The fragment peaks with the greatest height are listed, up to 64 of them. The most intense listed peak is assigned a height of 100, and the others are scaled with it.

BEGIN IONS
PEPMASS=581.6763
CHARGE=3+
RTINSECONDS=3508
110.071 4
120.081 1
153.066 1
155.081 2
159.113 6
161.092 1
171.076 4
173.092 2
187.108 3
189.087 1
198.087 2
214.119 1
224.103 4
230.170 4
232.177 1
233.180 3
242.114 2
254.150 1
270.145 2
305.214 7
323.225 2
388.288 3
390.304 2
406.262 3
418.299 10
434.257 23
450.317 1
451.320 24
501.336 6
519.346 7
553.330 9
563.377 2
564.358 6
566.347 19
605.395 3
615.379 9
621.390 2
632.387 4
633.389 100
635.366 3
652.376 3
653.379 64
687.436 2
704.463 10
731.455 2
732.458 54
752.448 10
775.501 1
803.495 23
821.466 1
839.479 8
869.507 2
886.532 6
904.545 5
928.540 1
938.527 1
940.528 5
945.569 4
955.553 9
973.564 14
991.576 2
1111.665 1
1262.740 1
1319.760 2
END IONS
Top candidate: (+304.21)-LTNVATSVSN(+0.98)K(+304.21)
Reliability: 99%
Also possible: -
Chemical formula: C63[13C]14H133N15[15N]4O25
Matched intensity: 79%
Cleavages seen: 10 of 10
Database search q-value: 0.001
Protein match: Vesicular inhibitory amino acid transporter (Slc32a1, O35458)
Position in protein: 9-19
Protein's organism: Rattus norvegicus
Precursor neutral mass: 1742.007 Da
Residues whose order the peaks leave open: none
Assignments: 155.081 is internal-AT-18; 159.113 is internal-SV-28; 161.092 is internal-TS-28; 171.076 is internal-TS-18; 173.092 is internal-AT; 187.108 is internal-SV; 189.087 is internal-TS; 214.119 is internal-NV; 305.214 is intact tag; 390.304 is a(1); 418.299 is b(1); 451.320 is y(1); 501.336 is b(2)-18; 519.346 is b(2); 566.347 is y(2); 605.395 is a(3); 615.379 is b(3)-18; 633.389 is b(3); 635.366 is y(3)-18; 653.379 is y(3); 704.463 is a(4); 732.458 is b(4); 752.448 is y(4); 775.501 is a(5); 803.495 is b(5); 821.466 is y(5)-18; 839.479 is y(5); 886.532 is b(6)-18; 904.545 is b(6); 940.528 is y(6); 973.564 is b(7)-18; 991.576 is b(7)

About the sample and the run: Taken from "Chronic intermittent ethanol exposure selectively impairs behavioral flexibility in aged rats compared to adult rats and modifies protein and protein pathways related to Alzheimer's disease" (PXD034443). Species of origin: Rattus norvegicus. Experimental condition: material: hippocampus; time: aged (70 weeks old at start); tmt mix: ethanol gavage and water gavage rats; fraction: 8. Peptides were generated by digestion with trypsin. Spectrometer: Q Exactive HF.